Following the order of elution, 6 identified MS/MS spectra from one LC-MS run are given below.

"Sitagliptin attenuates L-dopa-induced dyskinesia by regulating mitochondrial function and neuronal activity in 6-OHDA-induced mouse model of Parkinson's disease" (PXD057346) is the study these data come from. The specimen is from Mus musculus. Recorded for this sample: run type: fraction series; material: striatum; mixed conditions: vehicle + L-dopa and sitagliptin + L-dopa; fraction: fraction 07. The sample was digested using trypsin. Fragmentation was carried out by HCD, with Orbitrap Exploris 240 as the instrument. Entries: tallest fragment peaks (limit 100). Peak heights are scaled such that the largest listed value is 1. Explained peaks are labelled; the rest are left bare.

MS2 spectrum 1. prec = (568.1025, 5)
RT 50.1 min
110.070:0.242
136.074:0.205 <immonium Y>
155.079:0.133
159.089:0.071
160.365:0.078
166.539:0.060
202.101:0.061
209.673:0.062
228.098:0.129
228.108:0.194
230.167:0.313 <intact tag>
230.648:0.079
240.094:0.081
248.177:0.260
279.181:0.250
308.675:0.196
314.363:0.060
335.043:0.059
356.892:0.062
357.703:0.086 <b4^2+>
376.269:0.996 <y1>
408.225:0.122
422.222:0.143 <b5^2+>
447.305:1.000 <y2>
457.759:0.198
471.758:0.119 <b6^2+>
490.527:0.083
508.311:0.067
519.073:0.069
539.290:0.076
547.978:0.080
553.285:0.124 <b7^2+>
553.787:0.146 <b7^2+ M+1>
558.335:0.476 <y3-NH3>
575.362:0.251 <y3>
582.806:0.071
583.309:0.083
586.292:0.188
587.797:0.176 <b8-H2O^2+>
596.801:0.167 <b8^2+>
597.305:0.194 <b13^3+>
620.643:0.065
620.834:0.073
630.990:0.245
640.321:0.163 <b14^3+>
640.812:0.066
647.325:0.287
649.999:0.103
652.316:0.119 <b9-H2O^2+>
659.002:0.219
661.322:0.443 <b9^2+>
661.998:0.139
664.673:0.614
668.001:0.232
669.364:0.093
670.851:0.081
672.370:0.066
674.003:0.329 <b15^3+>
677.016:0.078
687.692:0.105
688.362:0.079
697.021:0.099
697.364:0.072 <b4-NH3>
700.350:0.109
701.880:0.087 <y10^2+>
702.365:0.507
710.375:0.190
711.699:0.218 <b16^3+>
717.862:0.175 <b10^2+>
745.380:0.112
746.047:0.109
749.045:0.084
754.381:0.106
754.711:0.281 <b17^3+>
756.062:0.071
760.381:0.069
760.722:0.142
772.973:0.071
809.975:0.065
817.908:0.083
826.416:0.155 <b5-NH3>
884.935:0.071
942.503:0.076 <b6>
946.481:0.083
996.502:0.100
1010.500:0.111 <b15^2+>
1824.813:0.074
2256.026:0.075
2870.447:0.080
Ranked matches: {"(tmt)-ARQEEVYSELQARETLEQAK(tmt)": "99%"}

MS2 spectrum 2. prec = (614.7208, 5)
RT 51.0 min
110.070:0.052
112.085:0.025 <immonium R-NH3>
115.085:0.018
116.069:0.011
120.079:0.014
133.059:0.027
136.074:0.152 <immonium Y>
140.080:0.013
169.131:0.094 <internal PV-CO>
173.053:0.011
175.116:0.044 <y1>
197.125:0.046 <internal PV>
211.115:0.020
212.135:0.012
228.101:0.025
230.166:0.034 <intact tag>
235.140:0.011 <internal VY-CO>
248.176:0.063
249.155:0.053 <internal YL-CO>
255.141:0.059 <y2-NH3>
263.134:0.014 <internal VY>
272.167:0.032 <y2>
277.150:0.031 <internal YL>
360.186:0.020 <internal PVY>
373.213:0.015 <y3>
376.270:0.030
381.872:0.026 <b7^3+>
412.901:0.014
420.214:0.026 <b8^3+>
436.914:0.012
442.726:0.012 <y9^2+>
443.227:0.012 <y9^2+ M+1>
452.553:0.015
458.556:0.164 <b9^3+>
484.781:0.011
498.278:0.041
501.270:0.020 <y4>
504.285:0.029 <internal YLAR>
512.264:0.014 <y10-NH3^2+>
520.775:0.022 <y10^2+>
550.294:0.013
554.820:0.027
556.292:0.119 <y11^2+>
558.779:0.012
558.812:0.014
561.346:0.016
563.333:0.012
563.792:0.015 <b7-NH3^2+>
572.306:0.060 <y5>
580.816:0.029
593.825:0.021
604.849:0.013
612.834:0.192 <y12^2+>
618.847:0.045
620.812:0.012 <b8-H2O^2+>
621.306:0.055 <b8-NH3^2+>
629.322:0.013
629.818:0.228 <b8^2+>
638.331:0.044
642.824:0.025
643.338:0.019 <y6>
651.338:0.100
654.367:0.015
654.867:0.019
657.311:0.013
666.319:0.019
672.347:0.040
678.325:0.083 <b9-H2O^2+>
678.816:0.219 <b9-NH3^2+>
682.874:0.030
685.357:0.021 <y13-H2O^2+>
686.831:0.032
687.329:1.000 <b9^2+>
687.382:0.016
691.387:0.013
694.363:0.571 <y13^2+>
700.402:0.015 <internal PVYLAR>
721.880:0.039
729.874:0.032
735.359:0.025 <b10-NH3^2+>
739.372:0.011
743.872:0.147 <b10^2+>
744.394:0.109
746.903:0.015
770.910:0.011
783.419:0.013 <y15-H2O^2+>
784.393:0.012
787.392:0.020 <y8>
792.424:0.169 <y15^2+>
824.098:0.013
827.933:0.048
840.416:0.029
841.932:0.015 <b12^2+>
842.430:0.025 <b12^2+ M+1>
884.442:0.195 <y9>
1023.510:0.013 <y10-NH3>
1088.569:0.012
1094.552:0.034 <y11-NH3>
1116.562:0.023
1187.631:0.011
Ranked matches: {"(tmt)-RRAWNTEDDLPVYLARPGSAAQTPR": "99%"}

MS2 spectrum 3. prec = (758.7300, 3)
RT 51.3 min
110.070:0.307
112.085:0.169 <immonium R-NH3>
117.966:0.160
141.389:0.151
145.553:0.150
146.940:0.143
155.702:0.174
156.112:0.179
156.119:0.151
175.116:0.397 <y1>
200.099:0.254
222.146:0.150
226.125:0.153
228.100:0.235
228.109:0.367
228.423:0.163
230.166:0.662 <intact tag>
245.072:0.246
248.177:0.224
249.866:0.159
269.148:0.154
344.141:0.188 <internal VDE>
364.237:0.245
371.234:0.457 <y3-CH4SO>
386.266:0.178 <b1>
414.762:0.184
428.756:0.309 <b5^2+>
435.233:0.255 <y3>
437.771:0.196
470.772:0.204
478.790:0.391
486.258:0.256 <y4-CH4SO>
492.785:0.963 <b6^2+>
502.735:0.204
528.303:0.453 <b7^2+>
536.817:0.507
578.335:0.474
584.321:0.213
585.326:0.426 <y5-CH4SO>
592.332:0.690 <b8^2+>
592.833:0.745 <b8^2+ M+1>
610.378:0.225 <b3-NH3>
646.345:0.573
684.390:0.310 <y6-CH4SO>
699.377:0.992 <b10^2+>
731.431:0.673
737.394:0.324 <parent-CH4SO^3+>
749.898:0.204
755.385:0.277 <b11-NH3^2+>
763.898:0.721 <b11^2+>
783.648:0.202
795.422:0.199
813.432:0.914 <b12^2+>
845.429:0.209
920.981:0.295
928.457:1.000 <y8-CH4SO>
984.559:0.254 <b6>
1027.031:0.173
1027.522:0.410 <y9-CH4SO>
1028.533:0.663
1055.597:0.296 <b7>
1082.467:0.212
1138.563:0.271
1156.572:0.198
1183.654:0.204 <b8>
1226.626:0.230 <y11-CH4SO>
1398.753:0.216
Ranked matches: {"(tmt)-RLQQTQAQVDEVVDIM(ox)R": "99%"}

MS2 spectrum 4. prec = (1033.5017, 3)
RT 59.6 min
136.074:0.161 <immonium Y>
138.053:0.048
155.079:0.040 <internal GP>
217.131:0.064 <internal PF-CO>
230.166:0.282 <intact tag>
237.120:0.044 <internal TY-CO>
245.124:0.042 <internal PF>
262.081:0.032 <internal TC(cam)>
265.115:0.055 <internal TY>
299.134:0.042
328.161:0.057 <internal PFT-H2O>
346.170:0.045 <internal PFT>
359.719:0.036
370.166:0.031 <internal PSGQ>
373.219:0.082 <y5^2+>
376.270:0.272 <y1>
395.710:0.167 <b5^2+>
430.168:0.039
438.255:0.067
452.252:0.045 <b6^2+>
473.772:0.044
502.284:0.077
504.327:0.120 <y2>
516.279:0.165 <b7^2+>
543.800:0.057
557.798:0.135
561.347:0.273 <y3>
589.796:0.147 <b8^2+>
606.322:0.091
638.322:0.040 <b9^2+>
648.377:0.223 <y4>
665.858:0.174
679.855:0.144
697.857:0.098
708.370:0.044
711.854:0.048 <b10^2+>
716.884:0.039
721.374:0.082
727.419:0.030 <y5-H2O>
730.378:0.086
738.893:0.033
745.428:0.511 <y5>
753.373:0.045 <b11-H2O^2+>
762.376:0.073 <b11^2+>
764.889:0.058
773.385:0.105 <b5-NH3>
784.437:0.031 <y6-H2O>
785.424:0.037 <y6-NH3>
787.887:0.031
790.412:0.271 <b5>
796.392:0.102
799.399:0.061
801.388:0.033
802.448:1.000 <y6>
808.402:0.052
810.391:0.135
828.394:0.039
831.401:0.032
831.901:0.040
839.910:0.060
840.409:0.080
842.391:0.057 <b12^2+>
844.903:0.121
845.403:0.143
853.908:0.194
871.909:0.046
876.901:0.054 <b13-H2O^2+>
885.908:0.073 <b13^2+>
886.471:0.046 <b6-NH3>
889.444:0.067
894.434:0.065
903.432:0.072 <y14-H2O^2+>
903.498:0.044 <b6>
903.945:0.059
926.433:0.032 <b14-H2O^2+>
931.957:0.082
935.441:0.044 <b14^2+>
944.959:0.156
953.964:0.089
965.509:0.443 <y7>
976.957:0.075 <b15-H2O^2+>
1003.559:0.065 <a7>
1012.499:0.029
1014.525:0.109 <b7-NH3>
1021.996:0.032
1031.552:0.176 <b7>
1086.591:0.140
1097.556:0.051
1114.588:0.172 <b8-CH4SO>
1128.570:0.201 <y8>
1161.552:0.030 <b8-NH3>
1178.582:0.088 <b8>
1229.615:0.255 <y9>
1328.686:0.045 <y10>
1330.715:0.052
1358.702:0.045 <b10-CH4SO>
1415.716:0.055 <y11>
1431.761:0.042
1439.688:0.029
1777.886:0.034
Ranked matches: {"(tmt)-TTRSDIQM(ox)PFTC(cam)SVTYYGPSGQK(tmt)": "99%"}

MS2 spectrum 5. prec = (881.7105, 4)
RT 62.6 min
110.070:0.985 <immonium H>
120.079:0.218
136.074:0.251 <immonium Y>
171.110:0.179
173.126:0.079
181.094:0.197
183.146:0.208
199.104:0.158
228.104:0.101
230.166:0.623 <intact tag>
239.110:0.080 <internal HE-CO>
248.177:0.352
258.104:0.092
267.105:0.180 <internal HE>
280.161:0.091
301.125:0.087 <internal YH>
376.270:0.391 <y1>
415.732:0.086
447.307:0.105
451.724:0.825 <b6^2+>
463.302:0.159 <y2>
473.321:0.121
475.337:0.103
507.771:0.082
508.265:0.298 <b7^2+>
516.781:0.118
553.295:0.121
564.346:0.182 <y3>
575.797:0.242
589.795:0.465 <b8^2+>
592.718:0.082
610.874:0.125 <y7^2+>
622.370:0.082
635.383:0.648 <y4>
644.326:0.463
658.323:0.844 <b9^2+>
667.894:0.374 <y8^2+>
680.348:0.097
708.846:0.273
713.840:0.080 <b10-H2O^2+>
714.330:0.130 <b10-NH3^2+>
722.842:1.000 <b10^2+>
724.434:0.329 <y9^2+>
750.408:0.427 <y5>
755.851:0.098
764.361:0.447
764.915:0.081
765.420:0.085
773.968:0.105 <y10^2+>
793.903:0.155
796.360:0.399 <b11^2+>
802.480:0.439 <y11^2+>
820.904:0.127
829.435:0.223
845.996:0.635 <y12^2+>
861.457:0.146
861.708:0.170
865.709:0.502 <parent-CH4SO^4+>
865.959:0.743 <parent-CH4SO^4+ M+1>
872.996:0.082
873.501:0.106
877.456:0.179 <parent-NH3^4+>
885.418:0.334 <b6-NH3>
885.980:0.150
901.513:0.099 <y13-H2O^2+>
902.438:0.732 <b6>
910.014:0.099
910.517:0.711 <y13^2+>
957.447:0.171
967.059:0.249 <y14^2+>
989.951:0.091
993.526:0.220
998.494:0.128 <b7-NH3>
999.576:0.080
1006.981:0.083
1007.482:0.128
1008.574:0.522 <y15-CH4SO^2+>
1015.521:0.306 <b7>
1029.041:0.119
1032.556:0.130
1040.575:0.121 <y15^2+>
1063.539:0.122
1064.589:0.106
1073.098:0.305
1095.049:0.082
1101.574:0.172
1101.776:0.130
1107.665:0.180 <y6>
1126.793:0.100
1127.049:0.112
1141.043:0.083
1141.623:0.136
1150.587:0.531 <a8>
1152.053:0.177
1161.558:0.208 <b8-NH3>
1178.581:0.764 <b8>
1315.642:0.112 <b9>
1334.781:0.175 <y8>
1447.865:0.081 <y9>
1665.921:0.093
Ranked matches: {"(tmt)-TREGNDLYHEM(ox)IESGVINLK(tmt)DATSK(tmt)": "99%"}

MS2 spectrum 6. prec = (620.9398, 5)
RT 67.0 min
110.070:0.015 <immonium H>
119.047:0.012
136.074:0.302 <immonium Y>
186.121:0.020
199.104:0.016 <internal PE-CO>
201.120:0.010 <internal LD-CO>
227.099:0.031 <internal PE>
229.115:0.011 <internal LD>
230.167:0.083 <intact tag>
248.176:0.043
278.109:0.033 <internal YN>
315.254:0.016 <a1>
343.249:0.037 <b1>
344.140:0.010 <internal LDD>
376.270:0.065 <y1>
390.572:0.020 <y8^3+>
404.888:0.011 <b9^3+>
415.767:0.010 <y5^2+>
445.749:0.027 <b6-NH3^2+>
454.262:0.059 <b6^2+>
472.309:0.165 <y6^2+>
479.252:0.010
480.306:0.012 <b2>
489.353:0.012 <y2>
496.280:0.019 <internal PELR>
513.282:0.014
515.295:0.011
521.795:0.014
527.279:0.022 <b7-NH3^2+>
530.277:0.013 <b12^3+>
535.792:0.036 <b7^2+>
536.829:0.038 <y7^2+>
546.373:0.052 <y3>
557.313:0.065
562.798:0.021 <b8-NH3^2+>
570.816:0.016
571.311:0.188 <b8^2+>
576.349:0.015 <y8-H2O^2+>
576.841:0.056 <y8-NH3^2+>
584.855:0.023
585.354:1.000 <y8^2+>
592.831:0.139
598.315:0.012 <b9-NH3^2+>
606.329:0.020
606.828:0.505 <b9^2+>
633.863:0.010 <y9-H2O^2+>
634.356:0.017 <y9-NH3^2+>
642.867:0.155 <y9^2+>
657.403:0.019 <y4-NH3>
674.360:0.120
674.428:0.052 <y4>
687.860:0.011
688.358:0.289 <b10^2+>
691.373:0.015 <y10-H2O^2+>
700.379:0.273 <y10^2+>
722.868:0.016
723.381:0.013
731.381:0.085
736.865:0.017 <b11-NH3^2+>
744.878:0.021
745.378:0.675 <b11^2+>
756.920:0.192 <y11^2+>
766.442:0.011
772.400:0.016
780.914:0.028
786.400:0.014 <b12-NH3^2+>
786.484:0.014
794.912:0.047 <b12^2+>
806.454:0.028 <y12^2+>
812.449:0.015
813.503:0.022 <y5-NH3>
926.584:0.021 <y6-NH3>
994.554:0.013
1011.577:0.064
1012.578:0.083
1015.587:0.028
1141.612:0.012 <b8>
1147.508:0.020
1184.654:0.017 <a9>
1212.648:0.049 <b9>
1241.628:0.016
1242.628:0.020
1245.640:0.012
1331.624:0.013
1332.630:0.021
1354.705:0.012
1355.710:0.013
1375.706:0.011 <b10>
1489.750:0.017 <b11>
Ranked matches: {"(tmt)-LHGVRDYAAYNVLDDPELRQGIK(tmt)": "99%"}